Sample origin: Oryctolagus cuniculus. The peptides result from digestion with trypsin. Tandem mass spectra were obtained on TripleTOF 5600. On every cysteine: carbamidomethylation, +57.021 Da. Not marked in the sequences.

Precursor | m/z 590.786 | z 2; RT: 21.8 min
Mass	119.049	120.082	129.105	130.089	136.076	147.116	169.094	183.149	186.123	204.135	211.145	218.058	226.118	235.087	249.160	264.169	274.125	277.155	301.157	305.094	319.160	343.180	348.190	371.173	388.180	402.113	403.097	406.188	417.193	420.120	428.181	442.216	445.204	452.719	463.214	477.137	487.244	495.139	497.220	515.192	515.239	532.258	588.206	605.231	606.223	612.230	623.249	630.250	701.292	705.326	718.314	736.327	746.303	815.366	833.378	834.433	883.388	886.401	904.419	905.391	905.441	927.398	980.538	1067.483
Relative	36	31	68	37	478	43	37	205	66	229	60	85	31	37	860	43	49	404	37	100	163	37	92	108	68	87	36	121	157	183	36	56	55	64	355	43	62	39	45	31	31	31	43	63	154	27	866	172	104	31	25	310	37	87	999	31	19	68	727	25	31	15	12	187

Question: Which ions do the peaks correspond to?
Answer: 204.135 y2+ +GK, 319.160 y3+ +D, 406.188 y4+ +S, 463.214 y5+ +G, 623.249 y6+ +C, 736.327 y7+ +I, 833.378 y8+ +P, 417.193 y8++, 904.419 y9+ +A, 452.719 y9++, 1067.483 y10+ +Y, 277.155 b2+ +IY, 348.190 b3+ +A, 130.089 y1-NH3+, 186.123 y2-H2O+, 388.180 y4-H2O+, 445.204 y5-H2O+, 605.231 y6-H2O+, 606.223 y6-NH3+, 718.314 y7-H2O+, 815.366 y8-H2O+, 886.401 y9-H2O+, 249.160 a2+, 183.149 int(PI-CO), 211.145 int(PI), 218.058 int(CG), 305.094 int(CGS), 371.173 int(PIC), 420.120 int(CGSD), 630.250 int(PICGSD), 136.076 imm. Y

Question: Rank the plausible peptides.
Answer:
1. IYAPICGSDGK [high, 99%]

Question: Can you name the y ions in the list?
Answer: y2, y3, y4, y5, y6, y7, y8, y9 and y10.